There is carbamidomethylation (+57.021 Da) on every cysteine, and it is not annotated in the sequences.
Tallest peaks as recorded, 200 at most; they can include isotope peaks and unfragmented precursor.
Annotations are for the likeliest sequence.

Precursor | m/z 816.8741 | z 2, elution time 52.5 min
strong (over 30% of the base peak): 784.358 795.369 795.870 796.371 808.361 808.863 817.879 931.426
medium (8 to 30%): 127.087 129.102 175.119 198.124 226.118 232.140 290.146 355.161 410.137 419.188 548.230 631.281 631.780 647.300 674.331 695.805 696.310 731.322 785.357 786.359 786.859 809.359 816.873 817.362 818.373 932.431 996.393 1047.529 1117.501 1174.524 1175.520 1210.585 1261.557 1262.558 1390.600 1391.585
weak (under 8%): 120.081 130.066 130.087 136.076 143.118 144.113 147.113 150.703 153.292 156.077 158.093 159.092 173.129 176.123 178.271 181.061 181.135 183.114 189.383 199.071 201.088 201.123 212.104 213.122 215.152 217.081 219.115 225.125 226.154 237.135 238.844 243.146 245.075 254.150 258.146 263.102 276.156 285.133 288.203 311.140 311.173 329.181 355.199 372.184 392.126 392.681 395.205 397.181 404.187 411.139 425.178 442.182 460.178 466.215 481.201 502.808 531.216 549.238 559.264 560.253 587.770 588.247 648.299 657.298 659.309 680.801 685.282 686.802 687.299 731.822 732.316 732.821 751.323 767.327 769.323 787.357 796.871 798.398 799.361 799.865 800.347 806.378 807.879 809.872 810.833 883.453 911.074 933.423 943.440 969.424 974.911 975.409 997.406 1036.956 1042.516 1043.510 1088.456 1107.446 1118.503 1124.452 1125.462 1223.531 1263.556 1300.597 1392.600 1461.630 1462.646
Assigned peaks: imm F (120.081) | a(1) (144.113) | y(1)-NH3 (158.093) | imm W (159.092) | y(1) (175.119) | y(1) 13C (176.123) | int. ES-H2O (199.071) | int. AE (201.088) | a(2) (215.152) | int. ES (217.081) | b(2)-NH3 (226.118) | int. HV (237.135) | b(2) (243.146) | int. ED (245.075) | int. FH (285.133) | y(2) (290.146) | b(3)-NH3 (355.161) | b(3) (372.184) | y(6)²⁺ (392.681) | y(3) (419.188) | y(7)²⁺ (466.215) | y(4) (548.230) | y(4) 13C (549.238) | y(9)²⁺ (587.770) | y(10)²⁺ (631.281) | y(10)²⁺ 13C (631.780) | y(5) (647.300) | y(5) 13C (648.299) | y(11)-H2O²⁺ (686.802) | y(11)²⁺ (695.805) | y(11)²⁺ 13C (696.310) | y(12)²⁺ (731.322) | y(12)²⁺ 13C (731.822) | y(6)-NH3 (767.327) | y(6) (784.358) | y(6) 13C (785.357) | y(6) 13C2 (786.359) | y(6) 13C3 (787.357) | p-NH3²⁺ (808.361) | p-NH3²⁺ 13C (808.863) | p-NH3²⁺ 13C2 (809.359) | p²⁺ (816.873) | y(7) (931.426) | y(7) 13C (932.431) | b(8)-NH3 (969.424) | y(8) (1117.501) | y(8) 13C (1118.503) | y(9) (1174.524) | y(9) 13C (1175.520) | y(10) (1261.557) | y(10) 13C (1262.558) | y(10) 13C2 (1263.556) | y(11) (1390.600) | y(12) (1461.630) | y(12) 13C (1462.646)
Interpretation: [+43.0058]-KAESGWFHVEEDR [secure]
Formula: C71H101N21O24; Calculated mass: 1631.7328 Da; Mass error: +0.5 ppm; Intensity explained: 50%; Backbone bonds with an ion: 12 of 12; Protein: 17S U2 SnRNP complex component HTATSF1 (HTATSF1, O43719); Location: 119-131; Species: Homo sapiens; Neutral mass: 1631.734 Da

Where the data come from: Organism(s): Homo sapiens. Recorded for this sample: strain: LoVo. Protease: trypsin. The method of fragmentation was HCD.